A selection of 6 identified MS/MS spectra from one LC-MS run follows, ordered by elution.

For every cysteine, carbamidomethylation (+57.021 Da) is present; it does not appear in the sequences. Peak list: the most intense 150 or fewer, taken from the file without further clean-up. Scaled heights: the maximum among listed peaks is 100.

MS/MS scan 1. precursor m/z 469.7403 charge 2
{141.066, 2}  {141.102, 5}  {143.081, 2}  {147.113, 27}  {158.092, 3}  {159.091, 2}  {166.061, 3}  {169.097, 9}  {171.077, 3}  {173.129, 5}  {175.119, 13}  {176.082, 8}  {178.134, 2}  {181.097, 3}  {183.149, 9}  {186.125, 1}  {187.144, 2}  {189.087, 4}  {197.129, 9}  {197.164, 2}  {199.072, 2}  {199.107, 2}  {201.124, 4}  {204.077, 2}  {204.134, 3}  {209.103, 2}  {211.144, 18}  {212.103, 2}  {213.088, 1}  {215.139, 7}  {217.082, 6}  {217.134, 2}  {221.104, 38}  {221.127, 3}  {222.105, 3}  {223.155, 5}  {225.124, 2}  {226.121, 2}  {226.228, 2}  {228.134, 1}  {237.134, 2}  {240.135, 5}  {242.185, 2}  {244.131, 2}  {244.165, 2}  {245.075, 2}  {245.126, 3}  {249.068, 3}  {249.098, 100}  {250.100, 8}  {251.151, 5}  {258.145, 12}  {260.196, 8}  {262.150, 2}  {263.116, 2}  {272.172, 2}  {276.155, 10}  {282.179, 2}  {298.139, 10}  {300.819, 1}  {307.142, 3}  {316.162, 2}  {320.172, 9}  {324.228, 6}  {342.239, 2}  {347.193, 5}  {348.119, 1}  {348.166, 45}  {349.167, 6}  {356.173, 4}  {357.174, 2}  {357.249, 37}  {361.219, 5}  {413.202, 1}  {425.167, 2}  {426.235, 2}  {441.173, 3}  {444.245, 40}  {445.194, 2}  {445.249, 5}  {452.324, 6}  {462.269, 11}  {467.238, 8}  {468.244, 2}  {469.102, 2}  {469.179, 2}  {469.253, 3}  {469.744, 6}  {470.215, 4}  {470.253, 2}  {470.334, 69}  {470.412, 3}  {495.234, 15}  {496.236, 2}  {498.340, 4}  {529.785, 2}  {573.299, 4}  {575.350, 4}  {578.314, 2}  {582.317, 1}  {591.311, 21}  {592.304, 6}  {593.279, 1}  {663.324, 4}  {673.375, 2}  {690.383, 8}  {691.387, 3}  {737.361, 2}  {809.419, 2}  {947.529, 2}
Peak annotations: 147.113 = y1 +K, 276.155 = y2 +E, 347.193 = y3 +A, 444.245 = y4 +P, 591.311 = y5 +F, 690.383 = y6 +V, 249.098 = b2 +[Gln->pyro-Glu]-QH, 348.166 = b3 +V, 495.234 = b4 +F, 663.324 = b6 +PA, 258.145 = y2-H2O, 426.235 = y4-H2O, 573.299 = y5-H2O, 221.104 = a2, 320.172 = a3, 467.238 = a4, 141.102 = int PA-CO, 169.097 = int PA, 217.134 = int FP-CO, 237.134 = int HV, 245.126 = int FP, 298.139 = int PAE, 222.105 = a2 13C, 250.100 = b2 13C, 349.167 = b3 13C, 445.249 = y4 13C, 468.244 = a4 13C, 496.236 = b4 13C, 691.387 = y6 13C
Potential peptides:
* [Gln->pyro-Glu]-QHVFPAEK 99%
Protein: Acyl-CoA dehydrogenase family member 11 (Acad11, B3DMA2) | Observed mass: 937.466 Da

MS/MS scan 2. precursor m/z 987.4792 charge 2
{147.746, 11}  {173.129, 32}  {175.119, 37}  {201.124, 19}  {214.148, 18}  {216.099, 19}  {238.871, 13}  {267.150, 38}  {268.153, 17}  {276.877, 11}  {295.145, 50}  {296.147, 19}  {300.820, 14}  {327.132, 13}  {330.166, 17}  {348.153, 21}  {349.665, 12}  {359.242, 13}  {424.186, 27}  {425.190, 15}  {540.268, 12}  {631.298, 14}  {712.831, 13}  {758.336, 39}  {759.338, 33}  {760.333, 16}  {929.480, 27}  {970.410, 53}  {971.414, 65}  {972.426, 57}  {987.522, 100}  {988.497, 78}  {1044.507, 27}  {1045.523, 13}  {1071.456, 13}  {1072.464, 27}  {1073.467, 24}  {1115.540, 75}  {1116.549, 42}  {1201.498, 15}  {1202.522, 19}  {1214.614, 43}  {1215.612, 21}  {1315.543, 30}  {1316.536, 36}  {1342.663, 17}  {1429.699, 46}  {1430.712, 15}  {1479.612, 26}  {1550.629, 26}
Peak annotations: 175.119 = y1 +R, 359.242 = y3 +AL, 929.480 = y8, 1044.507 = y9 +D, 1115.540 = y10 +A, 1214.614 = y11 +V, 1342.663 = y12 +Q, 1429.699 = y13 +S, 201.124 = b2 +SL, 330.166 = b3 +E, 173.129 = a2, 1116.549 = y10 13C, 1215.612 = y11 13C, 1430.712 = y13 13C
Potential peptides:
* SLESQSQVADQQEANALR 99%
Protein: Poly [ADP-ribose] polymerase (Parp10, A0A8I6AH37) | Observed mass: 1972.944 Da

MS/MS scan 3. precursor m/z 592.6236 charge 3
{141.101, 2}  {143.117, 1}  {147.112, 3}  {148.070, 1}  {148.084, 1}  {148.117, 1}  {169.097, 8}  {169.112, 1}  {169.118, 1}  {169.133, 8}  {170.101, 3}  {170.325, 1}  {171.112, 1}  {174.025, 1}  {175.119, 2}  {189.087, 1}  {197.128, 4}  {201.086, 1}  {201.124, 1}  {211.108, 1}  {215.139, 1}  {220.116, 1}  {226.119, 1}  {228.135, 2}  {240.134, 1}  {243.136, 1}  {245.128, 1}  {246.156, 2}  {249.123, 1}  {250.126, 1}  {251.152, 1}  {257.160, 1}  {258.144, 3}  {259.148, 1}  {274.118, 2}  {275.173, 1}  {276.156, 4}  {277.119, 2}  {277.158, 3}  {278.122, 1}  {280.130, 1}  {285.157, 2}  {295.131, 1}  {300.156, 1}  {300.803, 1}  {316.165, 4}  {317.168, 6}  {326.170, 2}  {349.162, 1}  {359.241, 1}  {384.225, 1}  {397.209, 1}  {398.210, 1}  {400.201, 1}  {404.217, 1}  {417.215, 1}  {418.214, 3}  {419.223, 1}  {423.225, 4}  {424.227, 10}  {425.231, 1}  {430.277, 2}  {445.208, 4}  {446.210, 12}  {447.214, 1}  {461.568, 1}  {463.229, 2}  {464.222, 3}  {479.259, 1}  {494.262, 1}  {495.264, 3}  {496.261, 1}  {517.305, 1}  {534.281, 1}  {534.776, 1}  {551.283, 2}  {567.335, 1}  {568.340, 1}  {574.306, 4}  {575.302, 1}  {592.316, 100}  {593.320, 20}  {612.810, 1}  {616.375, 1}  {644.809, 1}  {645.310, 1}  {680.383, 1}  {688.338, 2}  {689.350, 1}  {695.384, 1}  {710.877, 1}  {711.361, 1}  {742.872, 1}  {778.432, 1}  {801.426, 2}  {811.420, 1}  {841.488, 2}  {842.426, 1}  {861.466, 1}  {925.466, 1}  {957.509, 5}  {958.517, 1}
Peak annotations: 175.119 = y1 +R, 246.156 = y2 +A, 359.241 = y3 +I, 430.277 = y4 +A, 567.335 = y5 +H, 695.384 = y6 +Q, 842.426 = y7 +M[Oxidation], 644.809 = y11++, 742.872 = y13++ +PV, 688.338 = b7, 778.432 = y7-CH4SO, 925.466 = y8-CH4SO, 612.810 = y11-CH4SO++, 274.118 = b3-H2O, 568.340 = y5 13C, 645.310 = y11++ 13C
Potential peptides:
* GSFPVEAVM[Oxidation]M[Oxidation]QHAIAR 90%
Protein: Pyruvate kinase PKLR (Pklr, P12928) | Observed mass: 1774.849 Da

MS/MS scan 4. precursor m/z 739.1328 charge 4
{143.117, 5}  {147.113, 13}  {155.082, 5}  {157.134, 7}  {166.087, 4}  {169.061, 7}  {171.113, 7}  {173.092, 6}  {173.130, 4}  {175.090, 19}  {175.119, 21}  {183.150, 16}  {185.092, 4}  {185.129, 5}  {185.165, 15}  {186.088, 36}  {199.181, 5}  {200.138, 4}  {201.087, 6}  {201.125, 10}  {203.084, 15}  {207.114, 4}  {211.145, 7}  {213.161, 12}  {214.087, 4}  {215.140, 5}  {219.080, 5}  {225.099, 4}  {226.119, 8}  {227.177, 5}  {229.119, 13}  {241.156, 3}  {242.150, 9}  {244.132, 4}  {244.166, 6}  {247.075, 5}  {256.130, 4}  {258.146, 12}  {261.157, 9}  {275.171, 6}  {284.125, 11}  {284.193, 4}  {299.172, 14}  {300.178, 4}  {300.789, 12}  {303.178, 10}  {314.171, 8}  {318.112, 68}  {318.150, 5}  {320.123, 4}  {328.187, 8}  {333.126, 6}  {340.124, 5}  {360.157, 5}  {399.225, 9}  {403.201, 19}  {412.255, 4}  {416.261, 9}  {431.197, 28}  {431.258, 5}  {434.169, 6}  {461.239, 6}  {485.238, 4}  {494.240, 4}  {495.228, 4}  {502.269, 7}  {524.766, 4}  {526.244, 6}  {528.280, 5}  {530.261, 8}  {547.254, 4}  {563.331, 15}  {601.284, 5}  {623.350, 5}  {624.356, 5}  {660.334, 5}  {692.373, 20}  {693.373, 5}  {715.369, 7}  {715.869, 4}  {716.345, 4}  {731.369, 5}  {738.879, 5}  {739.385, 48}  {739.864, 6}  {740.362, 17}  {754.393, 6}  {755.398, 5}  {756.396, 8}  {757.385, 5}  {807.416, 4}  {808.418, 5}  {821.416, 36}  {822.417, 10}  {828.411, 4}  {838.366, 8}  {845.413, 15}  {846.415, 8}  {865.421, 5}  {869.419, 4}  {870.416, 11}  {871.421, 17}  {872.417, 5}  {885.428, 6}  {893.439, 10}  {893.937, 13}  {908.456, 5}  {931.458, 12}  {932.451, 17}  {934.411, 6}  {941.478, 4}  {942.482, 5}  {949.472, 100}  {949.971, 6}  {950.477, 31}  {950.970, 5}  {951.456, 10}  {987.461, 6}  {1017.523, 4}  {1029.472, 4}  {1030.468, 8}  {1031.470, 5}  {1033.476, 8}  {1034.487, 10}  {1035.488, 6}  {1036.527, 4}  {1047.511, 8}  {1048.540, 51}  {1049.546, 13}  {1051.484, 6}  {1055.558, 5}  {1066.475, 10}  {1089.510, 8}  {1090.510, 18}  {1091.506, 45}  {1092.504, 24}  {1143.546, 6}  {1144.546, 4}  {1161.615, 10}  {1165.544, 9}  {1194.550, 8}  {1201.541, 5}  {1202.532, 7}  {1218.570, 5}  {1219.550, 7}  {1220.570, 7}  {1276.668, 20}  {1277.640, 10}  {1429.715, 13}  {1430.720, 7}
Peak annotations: 147.113 = y1 +K, 261.157 = y2 +N, 431.258 = y4 +GL, 1429.715 = y13, 715.369 = y13++, 893.439 = y18++, 186.088 = b2 +GQ, 299.172 = b3 +I, 412.255 = b4 +L, 660.334 = b6 +TM[Oxidation], 731.369 = b7 +A, 845.413 = b8 +N, 942.482 = b9 +P, 1055.558 = b10 +I, 244.132 = y2-NH3, 328.187 = y6-H2O++, 941.478 = y19-NH3++, 169.061 = b2-NH3, 300.178 = b3 13C, 715.869 = y13++ 13C, 846.415 = b8 13C, 893.937 = y18++ 13C, 1430.720 = y13 13C
Potential peptides:
* GQILTM[Oxidation]ANPIIGNGGAPDTTARDELGLNK 90%
Protein: Carbamoyl-phosphate synthase [ammonia], mitochondrial (Cps1, P07756) | Observed mass: 2952.502 Da
Probably mixed in: AMDLVQEEFLQR (2+, m/z 739.87): 175.119 = y1, 203.084 = b2, 303.178 = y2, 318.112 = b3, 416.261 = y3, 431.197 = b4, 530.261 = b5, 563.331 = y4, 692.373 = y5, 821.416 = y6, 949.472 = y7, 1048.540 = y8

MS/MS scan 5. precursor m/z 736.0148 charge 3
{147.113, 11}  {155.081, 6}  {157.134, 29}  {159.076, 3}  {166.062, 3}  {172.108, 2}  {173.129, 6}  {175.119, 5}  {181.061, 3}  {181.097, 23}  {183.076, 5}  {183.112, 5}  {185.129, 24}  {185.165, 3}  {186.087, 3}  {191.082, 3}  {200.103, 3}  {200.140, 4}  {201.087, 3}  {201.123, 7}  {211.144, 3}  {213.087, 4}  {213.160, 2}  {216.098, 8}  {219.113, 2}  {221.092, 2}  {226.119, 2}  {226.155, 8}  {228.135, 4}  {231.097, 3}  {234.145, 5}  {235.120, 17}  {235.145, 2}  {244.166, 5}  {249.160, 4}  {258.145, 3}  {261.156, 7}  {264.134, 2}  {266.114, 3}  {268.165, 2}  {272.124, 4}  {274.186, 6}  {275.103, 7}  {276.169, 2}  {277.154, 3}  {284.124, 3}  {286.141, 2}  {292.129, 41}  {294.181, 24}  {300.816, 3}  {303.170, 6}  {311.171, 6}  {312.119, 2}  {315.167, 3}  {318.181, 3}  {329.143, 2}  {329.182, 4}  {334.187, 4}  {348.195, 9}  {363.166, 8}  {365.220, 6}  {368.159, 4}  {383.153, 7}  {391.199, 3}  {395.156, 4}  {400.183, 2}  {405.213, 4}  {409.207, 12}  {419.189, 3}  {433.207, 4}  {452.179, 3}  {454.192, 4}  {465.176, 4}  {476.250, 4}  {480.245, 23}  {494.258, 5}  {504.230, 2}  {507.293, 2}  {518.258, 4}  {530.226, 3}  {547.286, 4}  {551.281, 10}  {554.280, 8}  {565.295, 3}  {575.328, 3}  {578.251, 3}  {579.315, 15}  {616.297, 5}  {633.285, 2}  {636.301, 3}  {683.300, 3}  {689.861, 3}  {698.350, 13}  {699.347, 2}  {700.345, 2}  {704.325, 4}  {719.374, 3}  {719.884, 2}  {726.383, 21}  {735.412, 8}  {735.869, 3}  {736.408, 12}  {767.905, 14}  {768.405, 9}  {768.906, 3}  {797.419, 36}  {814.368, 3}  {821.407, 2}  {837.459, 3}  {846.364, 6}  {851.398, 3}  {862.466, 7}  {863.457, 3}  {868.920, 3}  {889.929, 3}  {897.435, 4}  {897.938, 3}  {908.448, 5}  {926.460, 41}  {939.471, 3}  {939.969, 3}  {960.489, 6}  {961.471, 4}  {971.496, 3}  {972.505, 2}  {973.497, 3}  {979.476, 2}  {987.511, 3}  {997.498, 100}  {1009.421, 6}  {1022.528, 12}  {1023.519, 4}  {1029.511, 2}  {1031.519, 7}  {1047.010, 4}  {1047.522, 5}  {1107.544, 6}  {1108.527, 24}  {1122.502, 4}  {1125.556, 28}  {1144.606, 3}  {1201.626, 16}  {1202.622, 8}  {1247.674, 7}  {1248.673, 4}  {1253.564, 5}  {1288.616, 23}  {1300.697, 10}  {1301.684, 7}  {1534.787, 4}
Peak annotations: 147.113 = y1 +K, 261.156 = y2 +N, 507.293 = y4 +FV, 1022.528 = y9, 1247.674 = y11 +PK, 689.861 = y12++ +M, 868.920 = y15++ +PCT, 897.435 = y16++ +G, 183.076 = b2 +[Gln->pyro-Glu]-QA, 284.124 = b3 +T, 908.448 = y8-NH3, 266.114 = b3-H2O, 395.156 = b4-H2O, 452.179 = b5-H2O, 155.081 = a2, 897.938 = y16++ 13C, 1248.673 = y11 13C
Potential peptides:
* [Gln->pyro-Glu]-QATEGPCTMPKPGVFDFVNK 90%
Protein: Enoyl-CoA delta isomerase 2 (Eci2, Q5XIC0) | Observed mass: 2205.023 Da
Probably mixed in: ALYQAEAFVADFK (2+, m/z 736.88): 185.129 = b2, 294.181 = y2, 409.207 = y3, 476.250 = b4, 480.245 = y4, 547.286 = b5, 579.315 = y5, 726.383 = y6, 797.419 = y7, 926.460 = y8, 997.498 = y9, 1125.556 = y10, 1288.616 = y11

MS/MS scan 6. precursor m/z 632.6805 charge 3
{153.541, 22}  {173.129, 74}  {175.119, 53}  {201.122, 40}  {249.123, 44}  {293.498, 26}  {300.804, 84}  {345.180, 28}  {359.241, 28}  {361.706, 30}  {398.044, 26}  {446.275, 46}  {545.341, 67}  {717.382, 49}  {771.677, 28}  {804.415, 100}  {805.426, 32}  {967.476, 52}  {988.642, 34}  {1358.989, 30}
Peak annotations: 175.119 = y1 +R, 359.241 = y3 +AL, 446.275 = y4 +S, 545.341 = y5 +V, 717.382 = y7 +GD, 804.415 = y8 +S, 967.476 = y9 +Y, 201.122 = b2 +TV, 173.129 = a2
Potential peptides:
* TVVNLLFAAYSGDVSALR 90%
Observed mass: 1895.020 Da

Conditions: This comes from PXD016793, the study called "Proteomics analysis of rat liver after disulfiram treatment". The material is from Rattus norvegicus. Liver homogenized in sodium deoxycholate buffer, reduced/alkylated (TCEP, chloroacetamide), trypsin digested, SDB-RPS StageTip cleanup; nanoLC C18 120 min gradient, Q Exactive HF-X DDA top20 HCD positive mode; MaxQuant LFQ. Sample details: strain: Sprague-Dawley; material: liver; treatment: none (standard diet alone); dose: 0 mg/kg body weight; medium: standard diet; time: 12 weeks. enzyme=trypsin. Precursor fragmentation: HCD.